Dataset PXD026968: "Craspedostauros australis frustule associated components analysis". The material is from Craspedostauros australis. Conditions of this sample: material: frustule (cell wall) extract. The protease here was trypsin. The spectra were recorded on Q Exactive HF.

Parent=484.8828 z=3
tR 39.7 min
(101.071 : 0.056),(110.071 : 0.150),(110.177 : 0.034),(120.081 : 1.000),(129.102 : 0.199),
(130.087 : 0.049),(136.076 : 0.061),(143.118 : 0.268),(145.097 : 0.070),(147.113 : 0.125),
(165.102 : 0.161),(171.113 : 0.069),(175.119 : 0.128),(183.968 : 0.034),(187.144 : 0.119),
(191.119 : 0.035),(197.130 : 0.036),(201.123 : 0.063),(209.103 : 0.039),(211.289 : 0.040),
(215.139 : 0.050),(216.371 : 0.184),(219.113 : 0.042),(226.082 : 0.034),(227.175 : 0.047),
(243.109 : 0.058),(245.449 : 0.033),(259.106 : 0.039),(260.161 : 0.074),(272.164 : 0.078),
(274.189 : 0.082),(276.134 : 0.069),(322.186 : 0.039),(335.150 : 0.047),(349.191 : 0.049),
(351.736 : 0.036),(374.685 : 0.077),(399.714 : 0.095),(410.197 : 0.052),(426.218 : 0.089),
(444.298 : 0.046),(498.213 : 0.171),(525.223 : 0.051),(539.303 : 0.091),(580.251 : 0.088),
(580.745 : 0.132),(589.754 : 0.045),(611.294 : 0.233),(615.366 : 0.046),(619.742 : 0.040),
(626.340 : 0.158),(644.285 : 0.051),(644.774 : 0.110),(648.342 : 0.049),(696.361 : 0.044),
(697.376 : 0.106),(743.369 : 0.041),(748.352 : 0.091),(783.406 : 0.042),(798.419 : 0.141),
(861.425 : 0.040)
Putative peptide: FQQDDAHIYC[Carbamidomethyl]R - near certain
PTMs: carbamidomethylation on C10 | Monoisotopic mass: 1451.6252 Da | Error: +0.9 ppm | Intensity explained: 46% | Bonds covered: 8 of 10 | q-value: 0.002 | Protein: threonine--tRNA ligase (CAUS1442_LOCUS12393, A0A7R9X172) | Location: 41-51 | Observed mass: 1451.627 Da | Residues whose order the peaks leave open: F1-Q2
What each peak is: immonium Q (101.071), immonium H (110.071), immonium F (120.081), immonium Y (136.076), y1 (175.119), internal AH (209.103), b2-NH3 (259.106), b2 (276.134), internal AHI (322.186), y2 (335.150), y5²⁺ (374.685), y6²⁺ (410.197), y3 (498.213), y8²⁺ (525.223), y9-H2O²⁺ (580.251), y9-NH3²⁺ (580.745), y4 (611.294), y10-H2O²⁺ (644.285), y10-NH3²⁺ (644.774), y5 (748.352)